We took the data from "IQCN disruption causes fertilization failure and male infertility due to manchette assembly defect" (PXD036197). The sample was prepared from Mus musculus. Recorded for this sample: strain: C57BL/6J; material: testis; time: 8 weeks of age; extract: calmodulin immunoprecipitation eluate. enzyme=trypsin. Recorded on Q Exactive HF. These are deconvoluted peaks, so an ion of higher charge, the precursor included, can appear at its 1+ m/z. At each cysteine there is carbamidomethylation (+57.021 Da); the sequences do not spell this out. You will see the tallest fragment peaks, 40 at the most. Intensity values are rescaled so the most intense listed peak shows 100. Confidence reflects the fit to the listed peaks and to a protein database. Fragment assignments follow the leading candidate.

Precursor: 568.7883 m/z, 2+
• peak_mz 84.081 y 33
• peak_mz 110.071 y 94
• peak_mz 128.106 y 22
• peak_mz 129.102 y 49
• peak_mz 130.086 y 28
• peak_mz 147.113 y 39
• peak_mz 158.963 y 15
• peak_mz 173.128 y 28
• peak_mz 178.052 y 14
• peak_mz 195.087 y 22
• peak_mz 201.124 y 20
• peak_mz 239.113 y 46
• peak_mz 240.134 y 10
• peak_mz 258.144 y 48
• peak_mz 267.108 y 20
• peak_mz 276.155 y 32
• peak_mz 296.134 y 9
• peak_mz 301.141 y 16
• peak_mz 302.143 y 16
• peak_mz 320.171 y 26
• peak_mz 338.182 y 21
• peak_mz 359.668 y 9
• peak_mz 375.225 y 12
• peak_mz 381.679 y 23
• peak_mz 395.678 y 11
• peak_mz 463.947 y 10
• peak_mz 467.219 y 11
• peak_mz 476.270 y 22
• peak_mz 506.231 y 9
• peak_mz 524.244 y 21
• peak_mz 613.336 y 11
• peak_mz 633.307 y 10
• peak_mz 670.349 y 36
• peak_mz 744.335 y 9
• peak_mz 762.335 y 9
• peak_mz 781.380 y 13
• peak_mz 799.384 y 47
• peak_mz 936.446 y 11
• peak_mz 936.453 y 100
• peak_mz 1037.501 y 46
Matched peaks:
mz,ion
147.113,y1
276.155,y2
375.225,y3
476.270,y4
613.336,y5
670.349,y6
799.384,y7
936.453,y8
1037.501,y9
201.124,b2
338.182,b3
467.219,b4
524.244,b5
381.679,b7(2+)
129.102,y1-18
130.086,y1-17
258.144,y2-18
781.380,y7-18
320.171,b3-18
506.231,b5-18
744.335,b7-18
173.128,a2
195.087,GH internal
239.113,TH internal
267.108,HE internal
296.134,GHT internal
84.081,imm K-17
110.071,imm H
Best hit: VTHEGHTVEK (prob. 0.99)
Mods: none | Molecular formula: C48H77N15O17 | Monoisotopic mass: 1135.5622 Da | Precursor error: -0.1 ppm | Intensity explained: 85% | Bond coverage: 9 of 9 | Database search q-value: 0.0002 | Observed mass: 1135.562 Da | Residues whose order the peaks leave open: none